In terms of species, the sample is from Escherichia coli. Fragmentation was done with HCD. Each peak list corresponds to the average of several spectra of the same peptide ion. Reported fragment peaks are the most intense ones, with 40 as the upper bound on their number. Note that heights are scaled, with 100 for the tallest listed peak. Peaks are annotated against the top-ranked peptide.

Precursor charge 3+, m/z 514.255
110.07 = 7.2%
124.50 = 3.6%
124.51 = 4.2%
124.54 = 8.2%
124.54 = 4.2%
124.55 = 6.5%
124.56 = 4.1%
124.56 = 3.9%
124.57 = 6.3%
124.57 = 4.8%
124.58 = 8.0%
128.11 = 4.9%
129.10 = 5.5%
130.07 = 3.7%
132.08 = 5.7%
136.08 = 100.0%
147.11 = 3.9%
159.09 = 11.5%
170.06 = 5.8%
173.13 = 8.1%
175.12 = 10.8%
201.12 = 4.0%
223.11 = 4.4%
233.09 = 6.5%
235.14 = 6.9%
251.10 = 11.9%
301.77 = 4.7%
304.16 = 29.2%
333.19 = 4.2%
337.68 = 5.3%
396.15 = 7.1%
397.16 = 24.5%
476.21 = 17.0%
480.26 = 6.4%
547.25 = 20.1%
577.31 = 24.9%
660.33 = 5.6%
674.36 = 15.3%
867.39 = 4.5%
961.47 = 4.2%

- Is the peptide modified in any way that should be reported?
  No modifications to list.

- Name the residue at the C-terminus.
  Arginine, symbol R.

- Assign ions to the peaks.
  y1 +R at 175.12 | y3 +TG at 333.19 | y4 +F at 480.26 | y5 +P at 577.31 | y6 +P at 674.36 | y6^2 at 337.68 | y9 +GTE at 961.47 | b2 +VT at 201.12 | b8 at 867.39 | a2 at 173.13 | imm. H at 110.07

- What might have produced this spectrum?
  1. VTQNHGTEPPFTGR (very strong, 99%)

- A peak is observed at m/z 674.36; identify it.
  The peak at m/z 674.36 is y6: the last 6 residues (PPFTGR), charge 1+.